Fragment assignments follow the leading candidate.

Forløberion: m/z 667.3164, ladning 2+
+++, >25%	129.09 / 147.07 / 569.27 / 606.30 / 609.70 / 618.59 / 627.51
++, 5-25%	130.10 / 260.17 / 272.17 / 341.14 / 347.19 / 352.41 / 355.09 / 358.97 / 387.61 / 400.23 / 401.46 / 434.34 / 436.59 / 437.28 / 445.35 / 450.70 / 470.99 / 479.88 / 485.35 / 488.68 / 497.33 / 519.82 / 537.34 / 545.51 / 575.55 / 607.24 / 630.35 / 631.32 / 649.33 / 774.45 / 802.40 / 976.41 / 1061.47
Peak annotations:
147.07 y1 +K
260.17 y2 +L
347.19 y3 +S
434.34 y4 +S
630.35 y6 +PV
400.23 b3 +NER
537.34 b4 +H
450.70 b7^2 +S(+79.97)PV
129.09 y1-H2O
606.30 b5-H3PO4
802.40 b7-H3PO4
445.35 b8-H3PO4^2
976.41 b9-H3PO4
488.68 b9-H3PO4^2
618.59 precursor-H3PO4^2
607.24 b5-H3PO4 isotope
First choice: NERHS(+79.97)PVSSLK - near certain
Modified residues: phosphorylation on S5; Calculated mass: 1332.6187 Da; Share of listed intensity explained: 49%; Protein's organism: Mus musculus; Neutral mass: 1332.618 Da; Order not fixed by the main ion series: N1-R3, P6-V7

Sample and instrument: The biological source of the sample is Mus musculus. Source instrument: Orbitrap Fusion Lumos. Fragment m/z values are accurate only to about 0.5.